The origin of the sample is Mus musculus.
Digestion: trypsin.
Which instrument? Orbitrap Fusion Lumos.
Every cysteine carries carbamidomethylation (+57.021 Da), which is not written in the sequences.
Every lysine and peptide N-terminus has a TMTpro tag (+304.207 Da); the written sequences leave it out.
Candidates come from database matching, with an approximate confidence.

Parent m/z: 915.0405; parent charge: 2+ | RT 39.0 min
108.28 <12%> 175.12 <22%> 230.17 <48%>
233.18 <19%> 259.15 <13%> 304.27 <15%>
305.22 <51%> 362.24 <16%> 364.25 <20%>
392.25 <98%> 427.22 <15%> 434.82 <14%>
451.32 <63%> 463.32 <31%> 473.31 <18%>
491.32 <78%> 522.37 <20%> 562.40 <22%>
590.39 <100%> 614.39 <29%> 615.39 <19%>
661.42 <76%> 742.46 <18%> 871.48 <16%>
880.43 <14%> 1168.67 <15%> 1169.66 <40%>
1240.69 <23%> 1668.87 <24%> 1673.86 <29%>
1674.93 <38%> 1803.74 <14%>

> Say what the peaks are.
b3 = 590.39 | b1 = 392.25 | b2 = 491.32 | b4 = 661.42 | y1 = 451.32 | intact tag = 305.22 | a2 = 463.32 | y2 = 614.39 | a3 = 562.40 | a1 = 364.25 | b2-18 = 473.31 | y4 = 871.48 | int. PSLE = 427.22 | y7 = 1168.67

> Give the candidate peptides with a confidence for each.
#1 SVVAPSLEQYK - 99%

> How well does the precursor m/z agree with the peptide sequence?
Calculated m/z: 915.0368; error: +4.0 ppm.

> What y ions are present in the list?
y1, y2, y4 and y7.

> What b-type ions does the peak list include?
b1, b2, b3 and b4.